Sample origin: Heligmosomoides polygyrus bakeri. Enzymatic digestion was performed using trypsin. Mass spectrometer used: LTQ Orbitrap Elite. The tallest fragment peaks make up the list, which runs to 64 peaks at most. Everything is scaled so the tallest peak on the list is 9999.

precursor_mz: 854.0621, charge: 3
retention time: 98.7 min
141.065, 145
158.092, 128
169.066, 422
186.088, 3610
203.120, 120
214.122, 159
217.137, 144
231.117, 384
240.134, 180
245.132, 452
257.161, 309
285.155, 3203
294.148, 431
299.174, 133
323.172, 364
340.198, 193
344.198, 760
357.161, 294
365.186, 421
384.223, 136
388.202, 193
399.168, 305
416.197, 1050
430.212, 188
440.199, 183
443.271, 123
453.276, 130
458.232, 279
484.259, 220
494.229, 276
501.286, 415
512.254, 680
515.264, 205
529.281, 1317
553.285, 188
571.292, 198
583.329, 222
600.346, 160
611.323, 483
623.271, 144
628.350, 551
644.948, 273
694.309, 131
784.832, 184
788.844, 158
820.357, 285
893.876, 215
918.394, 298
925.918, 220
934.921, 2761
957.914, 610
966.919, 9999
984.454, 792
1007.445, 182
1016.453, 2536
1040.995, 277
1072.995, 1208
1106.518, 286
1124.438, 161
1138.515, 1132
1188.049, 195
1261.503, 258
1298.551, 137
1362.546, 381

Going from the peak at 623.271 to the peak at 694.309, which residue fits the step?
Taking the difference yields 71.038, in agreement with alanine (A), residue mass 71.037.

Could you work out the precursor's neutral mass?
It is 2559.164 Da, since (m/z − 1.00728) × 3 gives that value.

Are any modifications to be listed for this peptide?
Yes, namely oxidation on M23.

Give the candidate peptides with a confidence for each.
ANVMLVPMGATITHDDEAAEEAM(+15.99)K, probability 99%

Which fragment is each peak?
158.092 a2, 186.088 b2, 203.120 VM-CO internal, 217.137 ML-CO internal, 231.117 VM internal, 245.132 ML internal, 257.161 a3, 285.155 b3, 294.148 y2, 344.198 VML internal, 357.161 PMGA internal, 365.186 y3, 388.202 a4, 399.168 b4-NH3, 416.197 b4, 443.271 VMLV internal, 494.229 y4, 501.286 a5, 512.254 b5-NH3, 529.281 b5, 571.292 PMGATI internal, 611.323 b6-NH3, 623.271 y5, 628.350 b6, 694.309 y6, 788.844 y14 2+, 918.394 y17 2+, 934.921 y18-CH4SO 2+, 957.914 y18-H2O 2+, 966.919 y18 2+, 984.454 y19-CH4SO 2+, 1007.445 y19-H2O 2+, 1016.453 y19 2+, 1040.995 y20-CH4SO 2+, 1072.995 y20 2+, 1106.518 y21-CH4SO 2+, 1124.438 y10, 1138.515 y21 2+, 1188.049 y22 2+, 1261.503 y11, 1298.551 y12-CH4SO, 1362.546 y12

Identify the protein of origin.
Venom allergen/ancylostoma secreted protein-like 7 isoform 1 (G4XWX4), residues 107 to 130.